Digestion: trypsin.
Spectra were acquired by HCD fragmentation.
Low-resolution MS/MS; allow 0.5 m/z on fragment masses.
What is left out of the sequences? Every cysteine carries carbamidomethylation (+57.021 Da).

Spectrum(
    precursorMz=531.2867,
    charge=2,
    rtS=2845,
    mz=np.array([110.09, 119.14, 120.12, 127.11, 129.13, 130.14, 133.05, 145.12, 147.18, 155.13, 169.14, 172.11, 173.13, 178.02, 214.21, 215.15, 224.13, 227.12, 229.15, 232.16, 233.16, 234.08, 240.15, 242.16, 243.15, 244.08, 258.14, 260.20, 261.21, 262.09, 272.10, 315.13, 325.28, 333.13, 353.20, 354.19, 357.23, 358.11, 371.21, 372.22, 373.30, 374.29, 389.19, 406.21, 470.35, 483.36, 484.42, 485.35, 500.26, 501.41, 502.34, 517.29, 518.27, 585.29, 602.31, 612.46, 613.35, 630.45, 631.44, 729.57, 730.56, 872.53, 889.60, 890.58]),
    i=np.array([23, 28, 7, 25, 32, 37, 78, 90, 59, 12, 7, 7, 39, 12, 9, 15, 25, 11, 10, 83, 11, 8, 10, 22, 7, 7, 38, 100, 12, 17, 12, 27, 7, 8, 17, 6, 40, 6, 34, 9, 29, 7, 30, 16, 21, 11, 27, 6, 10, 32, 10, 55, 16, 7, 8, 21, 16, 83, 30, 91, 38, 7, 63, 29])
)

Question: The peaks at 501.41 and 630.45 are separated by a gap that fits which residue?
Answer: Here the gap is 129.04, a match for glutamate (E) with its residue mass of 129.04.

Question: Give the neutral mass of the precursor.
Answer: Neutral mass: 1060.559 Da; formula: (m/z − 1.00728) × 2.

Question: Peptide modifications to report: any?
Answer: No modifications to list.

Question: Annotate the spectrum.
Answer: y1 at 147.18 | y2 at 260.20 | y3 at 373.30 | y4 at 501.41 | y5 at 630.45 | y6 at 729.57 | y7 at 889.60 | b2 at 173.13 | b3 at 333.13 | y1-H2O at 129.13 | y2-H2O at 242.16 | y4-NH3 at 484.42 | y5-H2O at 612.46 | y7-NH3 at 872.53 | b2-H2O at 155.13 | b3-H2O at 315.13 | a2 at 145.12 | y3 isotope at 374.29 | y4-NH3 isotope at 485.35 | y4 isotope at 502.34 | y5 isotope at 631.44 | y6 isotope at 730.56 | y7 isotope at 890.58

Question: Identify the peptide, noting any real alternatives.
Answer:
  ATCVEQILK - high

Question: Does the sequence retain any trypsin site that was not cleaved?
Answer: None.

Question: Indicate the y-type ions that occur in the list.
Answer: y1, y2, y3, y4, y5, y6 and y7.

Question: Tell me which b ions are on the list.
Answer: b2 and b3.

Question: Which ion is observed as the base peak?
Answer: The ion observed at m/z 260.20 is y2. It represents the last 2 residues (LK), charge 1+.